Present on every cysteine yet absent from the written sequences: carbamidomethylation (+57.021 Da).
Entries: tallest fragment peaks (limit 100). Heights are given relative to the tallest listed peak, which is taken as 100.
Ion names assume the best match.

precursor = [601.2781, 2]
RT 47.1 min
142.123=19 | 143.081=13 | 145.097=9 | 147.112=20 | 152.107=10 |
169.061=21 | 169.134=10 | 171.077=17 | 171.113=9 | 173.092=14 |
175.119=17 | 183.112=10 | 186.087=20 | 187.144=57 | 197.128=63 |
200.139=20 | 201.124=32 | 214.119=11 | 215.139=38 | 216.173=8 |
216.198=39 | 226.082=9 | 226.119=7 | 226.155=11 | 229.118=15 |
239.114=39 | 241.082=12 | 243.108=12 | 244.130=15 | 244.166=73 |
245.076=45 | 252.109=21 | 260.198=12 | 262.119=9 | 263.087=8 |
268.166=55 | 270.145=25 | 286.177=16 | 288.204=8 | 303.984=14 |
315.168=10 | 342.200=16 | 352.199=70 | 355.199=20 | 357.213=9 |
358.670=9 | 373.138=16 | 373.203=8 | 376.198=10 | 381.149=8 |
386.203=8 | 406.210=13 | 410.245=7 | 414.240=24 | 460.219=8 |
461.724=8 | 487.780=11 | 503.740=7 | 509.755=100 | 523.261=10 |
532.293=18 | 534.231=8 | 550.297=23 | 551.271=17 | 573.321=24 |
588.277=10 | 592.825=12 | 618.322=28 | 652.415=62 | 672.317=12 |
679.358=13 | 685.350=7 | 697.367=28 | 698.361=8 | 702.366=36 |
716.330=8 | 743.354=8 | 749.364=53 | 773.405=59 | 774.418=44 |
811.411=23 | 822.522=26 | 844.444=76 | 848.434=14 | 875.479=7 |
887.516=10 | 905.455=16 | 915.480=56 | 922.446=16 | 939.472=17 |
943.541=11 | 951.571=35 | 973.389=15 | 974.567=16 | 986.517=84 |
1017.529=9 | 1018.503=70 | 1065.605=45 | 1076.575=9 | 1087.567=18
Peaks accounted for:
- b3, 352.199
- y2-H2O, 245.076
- b2, 239.114
- b6, 697.367
- b5, 550.297
- b7, 811.411
- b5-H2O, 532.293
- b8, 939.472
- b8-NH3, 922.446
- y3-H2O, 373.138
- b7++, 406.210
- b6-H2O, 679.358
- y2, 263.087
- b8-NH3++, 461.724
Candidate: THLPTFNQED (90%)
Formula: C52H76N14O19; Calculated monoisotopic mass: 1200.5411 Da; Precursor mass error: +0.4 ppm; Share of listed intensity explained: 15%; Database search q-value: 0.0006; From protein: Ectonucleotide pyrophosphatase/phosphodiesterase family member 1 (ENPP1, F1MNS5)
Probably mixed in: LTAAAAESLEPK, charge 2, m/z 600.83; its peaks: y1 147.112, b2 215.139, y2 244.166, b3 286.177, b4 357.213, y5 573.321, y6 702.366, y7 773.405, y8 844.444, y9 915.480, y10 986.517, y11 1087.567

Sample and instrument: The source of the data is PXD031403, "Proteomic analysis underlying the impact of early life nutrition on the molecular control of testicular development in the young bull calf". Sample origin: Bos taurus. Sample details: material: testes parenchyma. Digested with trypsin. Setup: Q Exactive, HCD.